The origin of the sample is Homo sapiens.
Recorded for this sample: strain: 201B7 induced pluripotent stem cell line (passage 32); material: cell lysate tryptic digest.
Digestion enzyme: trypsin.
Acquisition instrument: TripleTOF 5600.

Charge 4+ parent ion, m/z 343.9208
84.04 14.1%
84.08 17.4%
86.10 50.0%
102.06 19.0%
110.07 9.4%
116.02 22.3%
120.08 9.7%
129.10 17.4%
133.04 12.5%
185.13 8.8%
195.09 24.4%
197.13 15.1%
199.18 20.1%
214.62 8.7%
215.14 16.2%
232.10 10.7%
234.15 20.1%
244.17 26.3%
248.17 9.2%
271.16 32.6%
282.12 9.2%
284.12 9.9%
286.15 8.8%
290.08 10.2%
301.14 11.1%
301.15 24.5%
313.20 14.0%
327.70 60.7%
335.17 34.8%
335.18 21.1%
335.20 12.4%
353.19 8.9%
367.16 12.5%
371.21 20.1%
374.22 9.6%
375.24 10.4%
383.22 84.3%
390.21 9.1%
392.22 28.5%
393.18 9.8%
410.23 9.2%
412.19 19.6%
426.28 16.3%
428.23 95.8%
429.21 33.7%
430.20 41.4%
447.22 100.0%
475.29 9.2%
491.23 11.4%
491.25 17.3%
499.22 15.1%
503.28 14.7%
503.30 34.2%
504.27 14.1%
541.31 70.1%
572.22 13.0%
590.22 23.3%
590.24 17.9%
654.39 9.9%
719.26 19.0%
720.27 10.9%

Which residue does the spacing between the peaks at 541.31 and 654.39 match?
The peaks are 113.08 apart, matching leucine or isoleucine (L/I) with residue mass 113.08.

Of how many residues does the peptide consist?
Residues: 12.

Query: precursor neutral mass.
1371.654 Da, found by subtracting 1.00728 from the m/z and multiplying the difference by 4.

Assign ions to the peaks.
{"84.04": "imm E-H2O", "84.08": "imm K-NH3", "86.10": "imm L/I", "102.06": "imm E", "110.07": "imm H", "129.10": "y1-H2O+", "133.04": "imm C(cam)", "195.09": "internal GH", "214.62": "y4++", "234.15": "y2+", "271.16": "y5++", "282.12": "internal GHS", "284.12": "b3-NH3+", "290.08": "internal EC[+57.0215]", "301.15": "b3+", "327.70": "y6++", "353.19": "y3-H2O+", "371.21": "y3+", "383.22": "y7-H2O++", "392.22": "y7++", "412.19": "b4-H2O+", "428.23": "y4+", "430.20": "b4+", "541.31": "y5+", "572.22": "b5-H2O+", "590.22": "b5+", "654.39": "y6+", "719.26": "b6+"}

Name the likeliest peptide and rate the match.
{"KGDEC[+57.0215]ELLGHSK": 0.99}

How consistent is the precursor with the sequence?
m/z (calc) = 343.9186; error = +6.4 ppm.

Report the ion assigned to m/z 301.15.
Peak m/z 301.15 -> b3+: the first 3 residues (KGD), charge 1+.

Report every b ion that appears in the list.
b3, b4, b5 and b6.

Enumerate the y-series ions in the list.
y2, y3, y4, y5, y6 and y7.